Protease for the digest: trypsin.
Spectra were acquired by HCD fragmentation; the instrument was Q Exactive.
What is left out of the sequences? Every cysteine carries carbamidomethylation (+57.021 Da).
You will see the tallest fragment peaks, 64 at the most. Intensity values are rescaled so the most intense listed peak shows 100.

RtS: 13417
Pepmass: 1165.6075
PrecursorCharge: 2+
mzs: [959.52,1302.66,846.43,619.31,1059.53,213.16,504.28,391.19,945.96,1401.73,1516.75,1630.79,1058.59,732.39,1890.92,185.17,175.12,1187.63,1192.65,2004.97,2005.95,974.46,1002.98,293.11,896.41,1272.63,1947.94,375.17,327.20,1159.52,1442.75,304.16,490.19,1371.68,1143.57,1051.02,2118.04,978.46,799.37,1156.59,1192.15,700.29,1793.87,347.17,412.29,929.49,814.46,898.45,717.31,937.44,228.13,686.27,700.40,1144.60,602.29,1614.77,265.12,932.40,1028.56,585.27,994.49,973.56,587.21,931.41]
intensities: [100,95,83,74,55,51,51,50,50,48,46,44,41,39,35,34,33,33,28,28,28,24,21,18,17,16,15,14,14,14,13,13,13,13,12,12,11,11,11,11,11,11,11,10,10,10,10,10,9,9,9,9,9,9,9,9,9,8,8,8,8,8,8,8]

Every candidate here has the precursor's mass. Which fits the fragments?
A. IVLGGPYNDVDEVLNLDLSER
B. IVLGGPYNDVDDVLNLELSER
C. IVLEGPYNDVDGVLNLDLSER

Choice A (IVLGGPYNDVDEVLNLDLSER). b and y ions that find a matching peak: 27 for A, 23 for B and 16 for C.

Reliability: strong
Fragment assignments: y1+ (175.12), a2+ (185.17), b2+ (213.16), int. LN (228.13), y2+ (304.16), int. VLN (327.20), int. PYN (375.17), y3+ (391.19), y4+ (504.28), y5+ (619.31), b7+ (700.40), y6+ (732.39), y7+ (846.43), y16-NH3++ (937.44), y16++ (945.96), y8+ (959.52), y17++ (974.46), y18++ (1002.98), y19-NH3++ (1051.02), y9+ (1058.59), y19++ (1059.53), b11+ (1143.57), precursor-H2O++ (1156.59), y10+ (1187.63), y11+ (1302.66), b13+ (1371.68), y12+ (1401.73), y13+ (1516.75), y14+ (1630.79), y15+ (1793.87), y16+ (1890.92), y17+ (1947.94), y18+ (2004.97), y19+ (2118.04)